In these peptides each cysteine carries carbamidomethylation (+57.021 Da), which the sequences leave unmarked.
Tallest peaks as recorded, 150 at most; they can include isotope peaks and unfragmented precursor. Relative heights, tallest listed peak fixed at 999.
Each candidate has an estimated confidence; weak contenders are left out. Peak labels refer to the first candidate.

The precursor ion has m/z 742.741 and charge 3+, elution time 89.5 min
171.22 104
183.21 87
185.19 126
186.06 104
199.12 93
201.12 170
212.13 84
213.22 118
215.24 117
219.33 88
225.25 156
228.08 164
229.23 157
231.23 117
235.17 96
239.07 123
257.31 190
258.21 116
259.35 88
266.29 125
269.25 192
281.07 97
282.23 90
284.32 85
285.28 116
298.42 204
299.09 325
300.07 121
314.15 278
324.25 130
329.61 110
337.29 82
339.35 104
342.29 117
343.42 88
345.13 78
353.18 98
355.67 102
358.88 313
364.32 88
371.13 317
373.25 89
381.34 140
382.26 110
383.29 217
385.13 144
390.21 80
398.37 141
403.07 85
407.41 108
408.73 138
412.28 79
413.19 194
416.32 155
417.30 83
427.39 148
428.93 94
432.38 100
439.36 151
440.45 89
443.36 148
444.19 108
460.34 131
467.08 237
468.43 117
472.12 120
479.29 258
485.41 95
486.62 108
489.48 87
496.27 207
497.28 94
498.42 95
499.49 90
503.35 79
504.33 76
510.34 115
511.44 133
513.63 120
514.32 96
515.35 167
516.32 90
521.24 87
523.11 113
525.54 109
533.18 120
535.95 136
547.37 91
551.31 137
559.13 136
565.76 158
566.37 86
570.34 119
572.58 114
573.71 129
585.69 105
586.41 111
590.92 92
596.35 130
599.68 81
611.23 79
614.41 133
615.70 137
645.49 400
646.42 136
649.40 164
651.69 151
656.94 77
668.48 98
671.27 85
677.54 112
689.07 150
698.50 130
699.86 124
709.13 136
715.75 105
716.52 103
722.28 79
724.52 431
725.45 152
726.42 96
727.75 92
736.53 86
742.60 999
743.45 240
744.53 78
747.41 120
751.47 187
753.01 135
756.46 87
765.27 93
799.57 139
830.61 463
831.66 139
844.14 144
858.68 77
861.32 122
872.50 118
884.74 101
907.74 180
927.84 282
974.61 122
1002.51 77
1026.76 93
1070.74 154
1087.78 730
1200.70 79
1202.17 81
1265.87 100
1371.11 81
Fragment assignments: 460.34 [y4]; 645.49 [y6 +GQ]; 716.52 [y7 +A]; 358.88 [y7^2]; 830.61 [y8 +N]; 1087.78 [y11 +GSL]; 1200.70 [y12 +L]; 515.35 [b5]; 614.41 [b6 +V]; 799.57 [b8 +GQ]; 443.36 [y4-17]; 698.50 [y7-18]; 646.42 [y6 M+1]; 831.66 [y8 M+1]
Likeliest peptide: VSEQAVGQQVLGSLNAGQTVIK (prob. 0.99)
Formula: C95H164N28O33
Monoisotopic mass: 2225.2016 Da
Cleavages seen: 9 of 21
From protein: Signal recognition particle protein (ffh, Q9RTC9)
Position in protein: 55-76
Precursor neutral mass: 2225.201 Da
Order taken from the database: V1-A5, G7-Q8, Q9-V10, G12-L14, G17-Q18, T19-K22

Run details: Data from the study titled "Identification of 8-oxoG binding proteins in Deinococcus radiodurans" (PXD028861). This sample is of Deinococcus radiodurans R1 = ATCC 13939 = DSM 20539 origin. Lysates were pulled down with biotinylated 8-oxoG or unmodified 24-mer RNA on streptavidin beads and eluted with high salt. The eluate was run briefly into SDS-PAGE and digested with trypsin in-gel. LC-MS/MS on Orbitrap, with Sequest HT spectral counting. Experimental condition: strain: R1 (ATCC 13939); material: whole-cell lysate; genotype: wild type; treatment: 8-oxoG-modified RNA bait; medium: TGY; time: harvested at OD600 0.8; extract: RNA affinity pull-down eluate. Protein cleavage by trypsin. The fragmentation method was HCD. MS2 resolution: low (0.5 m/z tolerance).